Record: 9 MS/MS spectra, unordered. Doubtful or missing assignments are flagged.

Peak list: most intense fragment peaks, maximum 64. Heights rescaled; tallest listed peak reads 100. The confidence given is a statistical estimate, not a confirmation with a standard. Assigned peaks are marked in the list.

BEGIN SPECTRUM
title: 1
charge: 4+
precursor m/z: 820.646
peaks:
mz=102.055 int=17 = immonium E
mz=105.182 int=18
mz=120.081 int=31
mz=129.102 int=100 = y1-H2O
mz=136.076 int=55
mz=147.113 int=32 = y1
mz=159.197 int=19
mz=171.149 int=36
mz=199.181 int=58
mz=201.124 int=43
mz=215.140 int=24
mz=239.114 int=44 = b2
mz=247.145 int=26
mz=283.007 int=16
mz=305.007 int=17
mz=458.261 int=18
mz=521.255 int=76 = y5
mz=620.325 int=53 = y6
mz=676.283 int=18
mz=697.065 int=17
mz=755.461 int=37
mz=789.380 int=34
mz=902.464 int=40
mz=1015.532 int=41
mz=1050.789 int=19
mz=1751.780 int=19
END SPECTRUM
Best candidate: THTM(ox)ENGGIELETGKELIISM(ox)DEVVGTTDK - low, 60%

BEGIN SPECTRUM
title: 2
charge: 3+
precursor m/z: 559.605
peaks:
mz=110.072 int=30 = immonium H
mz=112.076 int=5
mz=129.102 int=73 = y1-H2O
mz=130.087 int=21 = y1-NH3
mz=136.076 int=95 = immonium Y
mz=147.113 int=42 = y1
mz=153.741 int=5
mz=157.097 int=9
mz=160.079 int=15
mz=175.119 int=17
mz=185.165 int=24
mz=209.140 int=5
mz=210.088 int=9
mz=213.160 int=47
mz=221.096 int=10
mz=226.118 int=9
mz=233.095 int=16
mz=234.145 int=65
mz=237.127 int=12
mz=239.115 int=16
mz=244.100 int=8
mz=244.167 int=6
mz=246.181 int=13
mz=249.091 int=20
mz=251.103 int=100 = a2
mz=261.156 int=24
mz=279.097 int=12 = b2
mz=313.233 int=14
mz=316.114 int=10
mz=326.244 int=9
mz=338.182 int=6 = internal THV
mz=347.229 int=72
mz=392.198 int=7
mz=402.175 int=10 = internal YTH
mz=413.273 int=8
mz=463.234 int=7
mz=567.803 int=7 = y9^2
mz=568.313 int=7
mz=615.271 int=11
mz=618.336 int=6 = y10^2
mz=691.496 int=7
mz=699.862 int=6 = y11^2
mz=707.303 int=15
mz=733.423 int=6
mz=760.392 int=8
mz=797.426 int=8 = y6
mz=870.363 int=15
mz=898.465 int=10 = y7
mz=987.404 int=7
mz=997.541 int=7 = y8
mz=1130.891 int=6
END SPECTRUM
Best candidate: DYYTHVTHRDIEK - high, 99%
From protein: Nucleotide-binding protein YvcJ (yvcJ, O06973)

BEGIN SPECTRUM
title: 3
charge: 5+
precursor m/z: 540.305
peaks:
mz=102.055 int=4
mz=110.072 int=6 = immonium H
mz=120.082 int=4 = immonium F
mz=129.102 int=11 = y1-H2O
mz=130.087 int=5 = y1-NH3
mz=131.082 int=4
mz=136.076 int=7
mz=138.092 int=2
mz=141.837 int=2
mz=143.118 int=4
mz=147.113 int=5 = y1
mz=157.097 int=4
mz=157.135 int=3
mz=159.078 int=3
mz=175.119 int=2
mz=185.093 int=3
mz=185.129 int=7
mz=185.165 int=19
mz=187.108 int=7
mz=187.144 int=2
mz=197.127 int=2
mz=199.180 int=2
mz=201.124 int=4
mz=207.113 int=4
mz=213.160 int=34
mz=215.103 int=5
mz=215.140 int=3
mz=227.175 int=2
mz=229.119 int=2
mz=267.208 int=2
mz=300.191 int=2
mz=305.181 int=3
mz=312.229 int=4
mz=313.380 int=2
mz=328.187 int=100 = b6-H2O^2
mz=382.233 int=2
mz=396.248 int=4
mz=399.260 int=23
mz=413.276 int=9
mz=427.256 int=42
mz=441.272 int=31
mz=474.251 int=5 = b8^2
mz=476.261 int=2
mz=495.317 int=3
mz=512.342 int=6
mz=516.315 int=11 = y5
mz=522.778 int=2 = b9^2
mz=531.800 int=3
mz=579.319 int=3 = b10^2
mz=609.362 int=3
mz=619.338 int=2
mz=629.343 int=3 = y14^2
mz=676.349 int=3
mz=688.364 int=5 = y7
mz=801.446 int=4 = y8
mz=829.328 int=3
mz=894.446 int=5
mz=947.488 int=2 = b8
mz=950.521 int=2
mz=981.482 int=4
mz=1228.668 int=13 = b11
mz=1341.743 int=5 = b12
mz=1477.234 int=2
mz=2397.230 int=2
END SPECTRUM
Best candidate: RFQLAGHHPIALVGGATGLIGDPSGKK - fairly high, 90%
From protein: Tyrosine--tRNA ligase 1 (tyrS1, P22326)

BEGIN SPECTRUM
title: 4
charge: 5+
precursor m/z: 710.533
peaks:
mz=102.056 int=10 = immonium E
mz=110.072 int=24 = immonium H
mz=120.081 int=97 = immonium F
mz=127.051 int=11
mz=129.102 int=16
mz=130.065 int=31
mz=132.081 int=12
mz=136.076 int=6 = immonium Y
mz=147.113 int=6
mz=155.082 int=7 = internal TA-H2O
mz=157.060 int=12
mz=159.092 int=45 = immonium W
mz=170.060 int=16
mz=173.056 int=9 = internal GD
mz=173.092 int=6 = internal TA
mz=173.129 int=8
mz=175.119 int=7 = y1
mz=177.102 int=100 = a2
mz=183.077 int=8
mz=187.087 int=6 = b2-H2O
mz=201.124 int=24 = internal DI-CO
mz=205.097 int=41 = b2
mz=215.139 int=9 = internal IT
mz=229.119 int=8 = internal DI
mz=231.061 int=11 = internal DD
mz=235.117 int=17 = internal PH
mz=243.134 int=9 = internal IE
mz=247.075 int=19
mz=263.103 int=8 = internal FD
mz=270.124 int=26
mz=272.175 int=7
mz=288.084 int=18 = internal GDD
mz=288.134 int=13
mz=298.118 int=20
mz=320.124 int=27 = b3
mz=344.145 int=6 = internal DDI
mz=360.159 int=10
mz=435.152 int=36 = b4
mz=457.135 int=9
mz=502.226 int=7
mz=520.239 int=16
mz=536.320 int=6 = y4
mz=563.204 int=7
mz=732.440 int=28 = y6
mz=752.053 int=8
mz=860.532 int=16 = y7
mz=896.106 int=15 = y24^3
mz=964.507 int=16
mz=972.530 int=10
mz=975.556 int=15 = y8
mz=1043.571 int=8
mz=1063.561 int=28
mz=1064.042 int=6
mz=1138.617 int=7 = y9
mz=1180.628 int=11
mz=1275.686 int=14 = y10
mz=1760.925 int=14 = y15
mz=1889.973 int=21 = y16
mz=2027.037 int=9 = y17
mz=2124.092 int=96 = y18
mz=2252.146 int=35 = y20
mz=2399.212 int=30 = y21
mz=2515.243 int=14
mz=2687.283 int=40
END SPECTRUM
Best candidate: GFDDIEWGDDFGAPHETAIAEHYDKPVFITR - high, 99%
From protein: Asparagine--tRNA ligase (asnS, P39772)

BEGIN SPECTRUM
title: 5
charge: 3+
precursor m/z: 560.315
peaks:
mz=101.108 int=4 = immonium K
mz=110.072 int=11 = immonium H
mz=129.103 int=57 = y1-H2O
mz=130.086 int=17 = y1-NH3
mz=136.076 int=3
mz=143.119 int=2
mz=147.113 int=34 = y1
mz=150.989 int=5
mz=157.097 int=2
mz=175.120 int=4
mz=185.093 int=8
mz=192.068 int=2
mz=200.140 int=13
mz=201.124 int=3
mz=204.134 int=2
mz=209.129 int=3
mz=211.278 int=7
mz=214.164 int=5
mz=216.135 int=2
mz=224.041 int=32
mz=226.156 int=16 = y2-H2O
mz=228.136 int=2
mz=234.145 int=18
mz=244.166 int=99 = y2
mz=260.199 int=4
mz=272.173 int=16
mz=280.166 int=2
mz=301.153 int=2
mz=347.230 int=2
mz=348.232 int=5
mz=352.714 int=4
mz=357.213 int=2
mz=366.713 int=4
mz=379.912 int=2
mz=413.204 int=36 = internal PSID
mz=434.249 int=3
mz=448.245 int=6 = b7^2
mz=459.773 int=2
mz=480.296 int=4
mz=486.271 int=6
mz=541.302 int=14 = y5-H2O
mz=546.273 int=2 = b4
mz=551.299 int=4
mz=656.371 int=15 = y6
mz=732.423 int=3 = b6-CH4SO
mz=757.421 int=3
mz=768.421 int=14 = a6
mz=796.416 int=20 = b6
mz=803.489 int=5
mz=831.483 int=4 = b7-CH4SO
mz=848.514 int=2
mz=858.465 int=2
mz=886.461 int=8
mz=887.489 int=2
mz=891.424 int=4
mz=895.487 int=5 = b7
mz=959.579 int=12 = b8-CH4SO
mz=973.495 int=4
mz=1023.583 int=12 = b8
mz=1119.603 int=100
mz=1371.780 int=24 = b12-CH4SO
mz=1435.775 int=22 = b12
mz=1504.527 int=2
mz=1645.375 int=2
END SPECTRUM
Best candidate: IM(ox)RELHVKPSIDPK - fairly high, 90%
From protein: NH(3)-dependent NAD(+) synthetase (nadE, P08164)

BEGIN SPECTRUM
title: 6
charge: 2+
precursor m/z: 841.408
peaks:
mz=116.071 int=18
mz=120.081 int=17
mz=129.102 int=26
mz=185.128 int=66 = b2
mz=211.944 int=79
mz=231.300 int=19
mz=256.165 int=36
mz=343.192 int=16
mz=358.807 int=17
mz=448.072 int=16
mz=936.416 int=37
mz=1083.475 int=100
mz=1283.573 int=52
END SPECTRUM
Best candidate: AILVM(ox)PDTM(ox)SMERR - very low, 25%; or AILVM(ox)PDTMSM(ox)ERR - very low, 20%; or AILVMPDTM(ox)SM(ox)ERR - very low, 10%
Positional isomers that this scan does not fully resolve.

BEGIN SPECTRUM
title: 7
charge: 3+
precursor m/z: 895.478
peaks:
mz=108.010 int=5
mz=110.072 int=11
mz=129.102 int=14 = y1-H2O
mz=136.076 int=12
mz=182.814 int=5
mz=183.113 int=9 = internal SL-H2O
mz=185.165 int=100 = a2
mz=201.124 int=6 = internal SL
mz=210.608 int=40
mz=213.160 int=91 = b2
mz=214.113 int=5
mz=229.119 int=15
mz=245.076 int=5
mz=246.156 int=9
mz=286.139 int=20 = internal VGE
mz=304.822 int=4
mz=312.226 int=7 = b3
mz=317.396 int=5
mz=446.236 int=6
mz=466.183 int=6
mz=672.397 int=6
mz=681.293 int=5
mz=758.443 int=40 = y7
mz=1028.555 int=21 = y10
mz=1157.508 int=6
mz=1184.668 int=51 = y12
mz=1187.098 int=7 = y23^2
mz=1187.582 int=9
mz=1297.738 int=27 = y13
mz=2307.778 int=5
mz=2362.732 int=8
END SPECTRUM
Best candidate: VIVGEMTDDSLNIIGVGNVPSEGLKK - low, 60%

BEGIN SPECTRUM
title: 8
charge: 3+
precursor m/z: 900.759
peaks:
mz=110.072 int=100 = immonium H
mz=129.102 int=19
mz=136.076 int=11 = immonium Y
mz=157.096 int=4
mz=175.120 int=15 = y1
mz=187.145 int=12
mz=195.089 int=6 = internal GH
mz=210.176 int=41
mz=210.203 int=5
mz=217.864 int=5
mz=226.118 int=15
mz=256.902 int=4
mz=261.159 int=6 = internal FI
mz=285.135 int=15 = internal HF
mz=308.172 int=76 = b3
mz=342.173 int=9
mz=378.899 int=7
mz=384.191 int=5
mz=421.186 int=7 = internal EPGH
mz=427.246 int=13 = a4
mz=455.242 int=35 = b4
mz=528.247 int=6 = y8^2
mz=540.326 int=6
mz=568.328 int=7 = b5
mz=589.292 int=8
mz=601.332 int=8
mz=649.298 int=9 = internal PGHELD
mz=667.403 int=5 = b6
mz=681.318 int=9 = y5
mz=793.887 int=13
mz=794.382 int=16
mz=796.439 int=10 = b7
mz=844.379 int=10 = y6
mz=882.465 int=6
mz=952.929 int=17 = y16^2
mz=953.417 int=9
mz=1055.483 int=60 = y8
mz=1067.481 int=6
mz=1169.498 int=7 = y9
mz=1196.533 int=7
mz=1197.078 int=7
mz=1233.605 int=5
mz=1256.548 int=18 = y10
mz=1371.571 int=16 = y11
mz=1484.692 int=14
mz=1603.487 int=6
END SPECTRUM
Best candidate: IGHFIVEPGHELDSNPNYNMFNR - high, 99%
From protein: Uncharacterized protein YetN (yetN, O06490)

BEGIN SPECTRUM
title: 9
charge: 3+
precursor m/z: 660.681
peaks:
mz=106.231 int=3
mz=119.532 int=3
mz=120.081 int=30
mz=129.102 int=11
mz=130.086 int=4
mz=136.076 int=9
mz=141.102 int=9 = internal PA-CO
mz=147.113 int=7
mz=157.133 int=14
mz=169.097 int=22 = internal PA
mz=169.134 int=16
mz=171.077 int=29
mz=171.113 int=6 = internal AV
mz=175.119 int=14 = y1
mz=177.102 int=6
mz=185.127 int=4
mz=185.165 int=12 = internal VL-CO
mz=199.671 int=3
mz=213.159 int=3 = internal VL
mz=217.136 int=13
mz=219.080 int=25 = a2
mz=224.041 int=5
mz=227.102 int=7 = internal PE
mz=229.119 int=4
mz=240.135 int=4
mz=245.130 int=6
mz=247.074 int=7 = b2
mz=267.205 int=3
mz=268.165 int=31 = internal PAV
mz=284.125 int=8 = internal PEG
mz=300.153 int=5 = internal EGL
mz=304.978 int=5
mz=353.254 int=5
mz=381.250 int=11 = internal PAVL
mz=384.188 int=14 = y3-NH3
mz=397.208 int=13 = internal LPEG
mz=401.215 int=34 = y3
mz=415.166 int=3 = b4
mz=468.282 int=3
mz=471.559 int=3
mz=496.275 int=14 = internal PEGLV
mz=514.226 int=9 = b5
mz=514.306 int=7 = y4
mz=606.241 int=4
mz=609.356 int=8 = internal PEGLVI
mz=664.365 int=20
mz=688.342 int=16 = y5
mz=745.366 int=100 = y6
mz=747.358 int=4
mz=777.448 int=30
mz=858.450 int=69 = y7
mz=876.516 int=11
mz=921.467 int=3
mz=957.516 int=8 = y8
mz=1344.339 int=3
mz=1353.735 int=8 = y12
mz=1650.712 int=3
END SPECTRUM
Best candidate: DMPAVLPEGLVIGC[+71.0371]IPER - fairly high, 90%
From protein: Porphobilinogen deaminase (hemC, P16616)

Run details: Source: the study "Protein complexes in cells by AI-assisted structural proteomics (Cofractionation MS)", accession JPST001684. Source species: Bacillus subtilis subsp. subtilis str. 168. Proteins were subjected to digestion with trypsin. Instrument of acquisition: Q Exactive.